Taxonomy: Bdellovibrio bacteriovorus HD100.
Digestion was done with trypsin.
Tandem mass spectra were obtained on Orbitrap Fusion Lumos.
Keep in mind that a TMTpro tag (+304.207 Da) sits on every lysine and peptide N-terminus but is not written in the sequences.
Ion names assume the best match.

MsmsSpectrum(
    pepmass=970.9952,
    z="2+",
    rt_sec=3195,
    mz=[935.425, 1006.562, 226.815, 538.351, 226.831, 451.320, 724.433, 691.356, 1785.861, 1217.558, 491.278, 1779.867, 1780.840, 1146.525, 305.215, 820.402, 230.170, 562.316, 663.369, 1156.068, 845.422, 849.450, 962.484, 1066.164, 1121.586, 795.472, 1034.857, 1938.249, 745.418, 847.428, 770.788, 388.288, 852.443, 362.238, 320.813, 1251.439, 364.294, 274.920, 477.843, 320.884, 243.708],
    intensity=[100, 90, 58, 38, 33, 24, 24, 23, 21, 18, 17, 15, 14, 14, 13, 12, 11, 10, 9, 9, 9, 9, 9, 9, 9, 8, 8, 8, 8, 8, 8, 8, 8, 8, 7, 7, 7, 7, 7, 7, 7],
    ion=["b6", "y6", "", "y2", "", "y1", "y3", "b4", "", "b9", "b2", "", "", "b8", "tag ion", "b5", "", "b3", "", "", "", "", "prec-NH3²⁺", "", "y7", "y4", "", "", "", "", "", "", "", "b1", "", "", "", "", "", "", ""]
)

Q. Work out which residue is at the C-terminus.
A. Lysine (K)

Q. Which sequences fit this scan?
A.
#1 GEAEEDPNAWSK: very strong, 99%

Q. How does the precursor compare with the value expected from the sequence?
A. The calculated m/z comes out at 970.9959, for an error of -0.7 ppm.

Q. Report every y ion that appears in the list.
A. y1, y2, y3, y4, y6 and y7.